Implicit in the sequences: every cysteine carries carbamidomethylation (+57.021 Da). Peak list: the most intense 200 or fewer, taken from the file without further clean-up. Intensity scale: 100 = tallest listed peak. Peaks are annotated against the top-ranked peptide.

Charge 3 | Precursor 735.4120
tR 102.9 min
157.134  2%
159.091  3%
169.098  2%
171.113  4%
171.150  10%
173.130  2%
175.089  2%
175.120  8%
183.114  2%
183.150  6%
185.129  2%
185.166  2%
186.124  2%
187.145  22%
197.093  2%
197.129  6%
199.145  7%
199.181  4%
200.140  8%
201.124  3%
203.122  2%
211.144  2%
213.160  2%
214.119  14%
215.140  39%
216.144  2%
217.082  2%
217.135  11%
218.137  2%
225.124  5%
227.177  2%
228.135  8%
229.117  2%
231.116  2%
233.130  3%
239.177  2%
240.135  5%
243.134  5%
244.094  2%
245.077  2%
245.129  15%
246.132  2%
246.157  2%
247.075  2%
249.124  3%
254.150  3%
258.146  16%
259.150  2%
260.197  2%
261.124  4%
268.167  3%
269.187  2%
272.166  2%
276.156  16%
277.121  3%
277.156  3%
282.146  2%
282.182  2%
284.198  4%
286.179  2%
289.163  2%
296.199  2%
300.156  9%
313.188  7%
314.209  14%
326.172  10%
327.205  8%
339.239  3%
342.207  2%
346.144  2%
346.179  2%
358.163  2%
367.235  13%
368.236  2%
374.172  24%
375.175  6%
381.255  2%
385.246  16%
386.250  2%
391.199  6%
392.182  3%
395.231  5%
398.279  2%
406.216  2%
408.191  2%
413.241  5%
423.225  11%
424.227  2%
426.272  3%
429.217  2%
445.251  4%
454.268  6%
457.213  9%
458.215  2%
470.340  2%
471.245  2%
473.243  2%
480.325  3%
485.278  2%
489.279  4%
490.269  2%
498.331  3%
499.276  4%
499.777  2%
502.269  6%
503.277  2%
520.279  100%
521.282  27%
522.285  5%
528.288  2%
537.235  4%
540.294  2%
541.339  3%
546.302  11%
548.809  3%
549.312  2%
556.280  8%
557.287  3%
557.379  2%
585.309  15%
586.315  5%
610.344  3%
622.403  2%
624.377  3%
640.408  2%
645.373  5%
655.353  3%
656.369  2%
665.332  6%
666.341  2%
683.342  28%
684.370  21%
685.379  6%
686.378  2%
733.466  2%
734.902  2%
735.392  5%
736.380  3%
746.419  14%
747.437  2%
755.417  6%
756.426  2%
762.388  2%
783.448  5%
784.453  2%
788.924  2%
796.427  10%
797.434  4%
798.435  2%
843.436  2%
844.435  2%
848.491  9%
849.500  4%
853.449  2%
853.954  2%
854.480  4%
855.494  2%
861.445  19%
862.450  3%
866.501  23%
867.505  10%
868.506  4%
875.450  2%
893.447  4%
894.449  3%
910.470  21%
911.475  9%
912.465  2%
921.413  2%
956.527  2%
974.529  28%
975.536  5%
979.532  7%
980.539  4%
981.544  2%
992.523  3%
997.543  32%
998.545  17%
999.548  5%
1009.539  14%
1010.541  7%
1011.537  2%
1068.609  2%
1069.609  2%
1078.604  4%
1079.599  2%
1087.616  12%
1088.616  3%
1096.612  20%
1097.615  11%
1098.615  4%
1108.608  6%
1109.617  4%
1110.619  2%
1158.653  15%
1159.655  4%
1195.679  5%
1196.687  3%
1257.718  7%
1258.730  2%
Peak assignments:
276.156  y2
423.225  y3
520.279  y4
683.342  y5
796.427  y6
910.470  y7
1009.539  y8
1108.608  y9
243.134  b2
300.156  b3
413.241  b4
541.339  b5
866.501  b8
997.543  b9
499.276  b9++
1096.612  b10
548.809  b10++
1195.679  b11
258.146  y2-H2O
502.269  y4-H2O
665.332  y5-H2O
893.447  y7-NH3
225.124  b2-H2O
282.146  b3-H2O
395.231  b4-H2O
733.466  b7-H2O
367.235  b7-H2O++
848.491  b8-H2O
979.532  b9-H2O
490.269  b9-H2O++
1078.604  b10-H2O
540.294  b10-NH3++
956.527  b17-NH3++
215.140  a2
385.246  a4
1068.609  a10
171.113  int LG
171.150  int VV-CO
183.150  int PI-CO
186.124  int VN-CO
199.145  int VV
200.140  int NL-CO
201.124  int ID-CO
203.122  int MV-CO
211.144  int PI
214.119  int VN
217.135  int PF-CO
228.135  int NL
229.117  int ID
231.116  int MV
233.130  int YP-CO
245.129  int PF
247.075  int DM
249.124  int FE-CO
261.124  int YP
277.121  int FE
277.156  int LY
284.198  int LGI
313.188  int VVN
326.172  int PID
327.205  int VNL
339.239  int IKP
346.144  int DMV
374.172  int PFE
391.199  int NLY
408.191  int YPF
426.272  int VVNL
454.268  int KPID
457.213  int PIDM
521.282  int LYPF
537.235  int YPFE
556.280  int PIDMV
655.353  int PIDMVV
216.144  a2 isotope
218.137  int PF-CO isotope
246.132  int PF isotope
259.150  y2-H2O isotope
375.175  int PFE isotope
386.250  a4 isotope
424.227  y3 isotope
458.215  int PIDM isotope
499.777  b9++ isotope
503.277  y4-H2O isotope
522.285  int LYPF isotope
549.312  b10++ isotope
557.287  int PIDMV isotope
666.341  y5-H2O isotope
797.434  y6 isotope
798.435  y6 2nd isotope
849.500  b8-H2O isotope
867.505  b8 isotope
868.506  b8 2nd isotope
894.449  y7-NH3 isotope
911.475  y7 isotope
980.539  b9-H2O isotope
981.544  b9-H2O 2nd isotope
998.545  b9 isotope
999.548  b9 2nd isotope
1010.541  y8 isotope
1011.537  y8 2nd isotope
1069.609  a10 isotope
1079.599  b10-H2O isotope
1097.615  b10 isotope
1098.615  b10 2nd isotope
1109.617  y9 isotope
1110.619  y9 2nd isotope
1196.687  b11 isotope
Peptide call: ELGIKPIDMVVVNLYPFEK
Posterior probability: 99%
PTMs: none; Formula: C104H166N22O28S; Theoretical neutral mass: 2203.1963 Da; Intensity explained: 68%; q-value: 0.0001; Measured neutral mass: 2203.214 Da

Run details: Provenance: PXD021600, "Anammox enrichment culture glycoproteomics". The study's record names Candidatus Kuenenia stuttgartensis and Candidatus Brocadia sapporoensis. Sample conditions: material: enrichment culture biomass. Proteolytic enzyme: trypsin. The peptide ions were fragmented by HCD; the mass spectrometer was Q Exactive.